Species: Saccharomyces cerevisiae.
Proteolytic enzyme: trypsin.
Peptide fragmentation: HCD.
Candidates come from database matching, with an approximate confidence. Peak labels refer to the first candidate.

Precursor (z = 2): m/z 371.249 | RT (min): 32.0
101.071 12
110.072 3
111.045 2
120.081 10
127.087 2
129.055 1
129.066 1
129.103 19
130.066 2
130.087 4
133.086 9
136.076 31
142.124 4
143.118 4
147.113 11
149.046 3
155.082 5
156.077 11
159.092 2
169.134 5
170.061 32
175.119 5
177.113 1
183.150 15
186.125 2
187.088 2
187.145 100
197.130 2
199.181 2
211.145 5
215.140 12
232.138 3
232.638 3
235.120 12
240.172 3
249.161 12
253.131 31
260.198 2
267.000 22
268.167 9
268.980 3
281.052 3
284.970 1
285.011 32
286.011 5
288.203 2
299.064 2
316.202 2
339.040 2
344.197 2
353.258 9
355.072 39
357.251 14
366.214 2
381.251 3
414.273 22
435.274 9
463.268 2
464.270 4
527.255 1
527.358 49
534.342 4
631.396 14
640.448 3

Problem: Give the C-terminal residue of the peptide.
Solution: That is lysine (K).

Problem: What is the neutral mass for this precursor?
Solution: First m/z − 1.00728, then × 2: 740.483 Da.

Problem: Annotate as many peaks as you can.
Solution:
y1 +K 147.113
y2 +I 260.198
y3 +P 357.251
y4 +G 414.273
y5 +L 527.358
y6 +I 640.448
b2 +TI 215.140
y1-H2O 129.103
y1-NH3 130.087
b2-H2O 197.130
a2 187.145
internal LGP 268.167
internal ILGP 381.251

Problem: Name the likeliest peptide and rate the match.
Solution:
- TILGPIK (99%)

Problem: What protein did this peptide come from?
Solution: Mitochondrial-processing peptidase subunit beta (MAS1, P10507), residues 179 to 185.

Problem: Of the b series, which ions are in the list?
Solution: b2.